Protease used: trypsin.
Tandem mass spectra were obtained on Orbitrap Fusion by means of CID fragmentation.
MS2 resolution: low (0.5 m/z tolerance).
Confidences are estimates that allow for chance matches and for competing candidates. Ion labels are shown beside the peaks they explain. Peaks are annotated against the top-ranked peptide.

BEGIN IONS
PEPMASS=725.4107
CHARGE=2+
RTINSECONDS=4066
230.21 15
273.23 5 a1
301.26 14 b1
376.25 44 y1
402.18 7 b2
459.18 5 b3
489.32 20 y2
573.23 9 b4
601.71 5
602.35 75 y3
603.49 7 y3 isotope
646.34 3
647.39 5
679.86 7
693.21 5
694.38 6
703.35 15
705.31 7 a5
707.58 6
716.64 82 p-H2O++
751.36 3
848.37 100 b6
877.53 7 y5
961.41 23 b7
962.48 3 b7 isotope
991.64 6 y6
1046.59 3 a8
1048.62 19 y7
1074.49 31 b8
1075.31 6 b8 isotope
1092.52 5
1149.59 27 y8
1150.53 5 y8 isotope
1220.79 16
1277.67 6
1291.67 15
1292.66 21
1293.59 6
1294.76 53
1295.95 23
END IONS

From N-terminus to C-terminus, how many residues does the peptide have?
Residues: 9.

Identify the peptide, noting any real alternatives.
* (+229.16)-ATGNC(+57.02)DIIK(+229.16): 99%

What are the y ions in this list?
y1, y2, y3, y5, y6, y7 and y8.

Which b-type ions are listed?
b1, b2, b3, b4, b6, b7 and b8.

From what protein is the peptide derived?
Adenosylhomocysteinase (PAPYR_7721, A0ABQ8UEP3), residues 309 to 317.